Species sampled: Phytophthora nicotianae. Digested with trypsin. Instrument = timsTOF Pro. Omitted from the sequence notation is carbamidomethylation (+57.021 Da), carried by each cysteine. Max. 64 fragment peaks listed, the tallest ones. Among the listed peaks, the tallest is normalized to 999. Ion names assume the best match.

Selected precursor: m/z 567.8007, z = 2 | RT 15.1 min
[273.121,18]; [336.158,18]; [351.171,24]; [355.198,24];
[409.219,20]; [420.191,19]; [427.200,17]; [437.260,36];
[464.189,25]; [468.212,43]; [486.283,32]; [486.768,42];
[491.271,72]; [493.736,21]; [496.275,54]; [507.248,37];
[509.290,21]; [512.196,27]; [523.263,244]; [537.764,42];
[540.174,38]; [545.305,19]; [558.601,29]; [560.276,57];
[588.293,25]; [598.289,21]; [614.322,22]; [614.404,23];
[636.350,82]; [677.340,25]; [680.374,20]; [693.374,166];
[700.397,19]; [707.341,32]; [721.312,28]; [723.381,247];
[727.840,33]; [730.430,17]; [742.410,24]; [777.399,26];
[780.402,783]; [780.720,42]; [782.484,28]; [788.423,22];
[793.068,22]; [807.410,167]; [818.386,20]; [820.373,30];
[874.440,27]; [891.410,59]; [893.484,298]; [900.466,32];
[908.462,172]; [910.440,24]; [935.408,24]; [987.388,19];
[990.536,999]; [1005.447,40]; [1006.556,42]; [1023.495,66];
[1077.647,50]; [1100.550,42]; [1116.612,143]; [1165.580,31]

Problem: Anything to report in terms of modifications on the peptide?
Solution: No modifications to list.

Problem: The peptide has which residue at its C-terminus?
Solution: R, that is, arginine.

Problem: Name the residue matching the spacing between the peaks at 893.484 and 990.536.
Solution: The gap comes to 97.052. The residue that fits is proline (P), residue mass 97.053.

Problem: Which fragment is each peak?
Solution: y3+ = 409.22, y5+ = 636.35, y6+ = 723.38, y7+ = 780.40, y8+ = 893.48, y9+ = 990.54, b4+ = 355.20, y9-H2O++ = 486.77, internal GSQ = 273.12

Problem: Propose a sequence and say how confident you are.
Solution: GSPLGSQVYAR
Est. probability: 99%
Close rivals: none close

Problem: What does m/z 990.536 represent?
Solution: The peak at m/z 990.536 is the ion y9+, which here means the last 9 residues (PLGSQVYAR), charge 1+.